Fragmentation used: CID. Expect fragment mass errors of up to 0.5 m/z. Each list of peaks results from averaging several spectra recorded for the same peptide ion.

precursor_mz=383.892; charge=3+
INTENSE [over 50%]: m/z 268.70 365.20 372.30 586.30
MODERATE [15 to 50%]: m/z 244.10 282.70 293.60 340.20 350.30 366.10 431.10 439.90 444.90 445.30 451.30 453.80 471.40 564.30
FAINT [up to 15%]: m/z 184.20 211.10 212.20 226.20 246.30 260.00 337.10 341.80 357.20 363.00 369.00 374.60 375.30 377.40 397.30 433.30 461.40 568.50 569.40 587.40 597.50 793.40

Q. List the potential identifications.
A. IHSIIDNIPK (prob. 99%)

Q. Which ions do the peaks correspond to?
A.
m/z 244.10: y2
m/z 357.20: y3
m/z 471.40: y4
m/z 586.30: y5
m/z 293.60: y5^2
m/z 350.30: y6^2
m/z 451.30: b4
m/z 564.30: b5
m/z 282.70: b5^2
m/z 340.20: b6^2
m/z 793.40: b7
m/z 397.30: b7^2
m/z 453.80: b8^2
m/z 433.30: b4-H2O
m/z 444.90: b8-H2O^2
m/z 587.40: y5 M+1

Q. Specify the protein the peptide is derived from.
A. Translocation protein sec66 (sec66, Q9UUA4), residues 149 to 158.